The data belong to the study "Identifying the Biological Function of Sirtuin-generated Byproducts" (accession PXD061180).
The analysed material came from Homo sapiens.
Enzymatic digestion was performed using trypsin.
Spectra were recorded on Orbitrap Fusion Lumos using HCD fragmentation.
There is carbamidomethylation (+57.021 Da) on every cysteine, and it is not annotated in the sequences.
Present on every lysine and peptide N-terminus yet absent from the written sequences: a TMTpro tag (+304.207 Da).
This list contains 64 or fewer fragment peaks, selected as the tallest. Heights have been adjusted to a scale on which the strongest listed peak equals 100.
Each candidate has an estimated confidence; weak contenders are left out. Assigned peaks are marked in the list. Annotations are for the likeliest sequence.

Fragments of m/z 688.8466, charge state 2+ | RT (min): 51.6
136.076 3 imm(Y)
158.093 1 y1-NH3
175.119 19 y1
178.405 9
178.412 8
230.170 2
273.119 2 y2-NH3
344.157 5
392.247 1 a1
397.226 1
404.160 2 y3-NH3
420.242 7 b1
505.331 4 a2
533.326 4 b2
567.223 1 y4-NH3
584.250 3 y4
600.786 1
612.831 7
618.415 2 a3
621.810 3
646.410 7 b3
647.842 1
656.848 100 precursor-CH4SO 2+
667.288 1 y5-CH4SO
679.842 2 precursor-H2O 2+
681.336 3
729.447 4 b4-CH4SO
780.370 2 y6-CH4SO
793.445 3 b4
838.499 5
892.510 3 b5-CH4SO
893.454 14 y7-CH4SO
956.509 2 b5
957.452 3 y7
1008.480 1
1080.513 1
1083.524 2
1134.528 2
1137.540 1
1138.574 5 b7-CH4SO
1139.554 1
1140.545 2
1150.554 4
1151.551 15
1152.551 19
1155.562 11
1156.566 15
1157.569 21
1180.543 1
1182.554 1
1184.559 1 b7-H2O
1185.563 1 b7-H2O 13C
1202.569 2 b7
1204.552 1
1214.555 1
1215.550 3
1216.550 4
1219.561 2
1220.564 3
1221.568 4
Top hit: DILM[Oxidation]YMDR
P(correct): 99%
Other possibilities: none close
Mods: oxidation on M4 | Formula: C53[13C]7H98N12[15N]2O18S2 | Calculated mass: 1375.6800 Da | Protein: Cullin-3 (CUL3, Q13618) | Residues: 121-128 | Neutral mass: 1375.679 Da